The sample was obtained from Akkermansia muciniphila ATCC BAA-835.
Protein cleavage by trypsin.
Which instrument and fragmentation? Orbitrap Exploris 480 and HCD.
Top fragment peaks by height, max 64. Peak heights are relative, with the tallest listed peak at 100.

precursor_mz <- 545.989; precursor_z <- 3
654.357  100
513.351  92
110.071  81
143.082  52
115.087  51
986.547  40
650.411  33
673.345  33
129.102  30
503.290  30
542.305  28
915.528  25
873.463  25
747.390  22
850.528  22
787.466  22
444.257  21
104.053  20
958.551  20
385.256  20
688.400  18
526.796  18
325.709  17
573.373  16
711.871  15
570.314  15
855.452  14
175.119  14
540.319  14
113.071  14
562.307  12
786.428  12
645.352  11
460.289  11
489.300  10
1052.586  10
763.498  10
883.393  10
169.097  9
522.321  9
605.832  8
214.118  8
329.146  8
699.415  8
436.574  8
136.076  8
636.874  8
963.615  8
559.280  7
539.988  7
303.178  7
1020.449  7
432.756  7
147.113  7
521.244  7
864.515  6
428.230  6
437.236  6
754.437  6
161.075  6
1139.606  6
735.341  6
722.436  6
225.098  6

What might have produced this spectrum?
RALNSMLSLHPLRK
Match confidence: 0.99

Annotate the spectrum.
104.053 [Imm-M], 110.071 [Imm-H], 129.102 [y1-H2O], 147.113 [y1], 325.709 [y5^2], 428.230 [b8-H2O^2], 437.236 [b8^2], 513.351 [y4], 539.988 [prec-H2O^3], 542.305 [b5], 562.307 [b10^2], 645.352 [a6], 650.411 [y5], 673.345 [b6], 763.498 [y6], 786.428 [b7], 850.528 [y7], 855.452 [b8-H2O], 873.463 [b8], 958.551 [a9], 963.615 [y8], 986.547 [b9]
Looks chimeric with: AAADPASHQVDIALTR (3+), giving 143.082 [b2], 175.119 [y1], 214.118 [b3], 329.146 [b4], 460.289 [y4], 573.373 [y5], 688.400 [y6], 787.466 [y7], 915.528 [y8], 1052.586 [y9]